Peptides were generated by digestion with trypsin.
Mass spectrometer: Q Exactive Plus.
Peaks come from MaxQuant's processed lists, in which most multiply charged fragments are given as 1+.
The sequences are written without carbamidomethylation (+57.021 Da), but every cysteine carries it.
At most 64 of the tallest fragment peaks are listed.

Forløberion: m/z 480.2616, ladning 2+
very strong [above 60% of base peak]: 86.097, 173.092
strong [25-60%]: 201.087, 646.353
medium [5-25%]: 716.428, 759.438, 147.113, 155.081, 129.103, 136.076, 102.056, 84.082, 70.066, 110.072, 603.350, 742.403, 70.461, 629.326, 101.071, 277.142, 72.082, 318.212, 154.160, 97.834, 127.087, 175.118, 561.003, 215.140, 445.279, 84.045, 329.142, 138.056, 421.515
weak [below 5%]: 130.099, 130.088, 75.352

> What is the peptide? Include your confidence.
AEIDNVK(carb)K, good

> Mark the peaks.
m/z 147.11: y1
m/z 318.21: y2
m/z 646.35: y5
m/z 759.44: y6
m/z 201.09: b2
m/z 129.10: y1-18
m/z 130.09: y1-17
m/z 629.33: y5-17
m/z 742.40: y6-17
m/z 173.09: a2
m/z 72.08: immonium V
m/z 84.05: immonium E-18
m/z 84.08: immonium K-17
m/z 86.10: immonium L/I
m/z 102.06: immonium E

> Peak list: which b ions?
b2.

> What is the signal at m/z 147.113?
Peak at m/z 147.113, assigned y1: the last residue (K), charge 1+.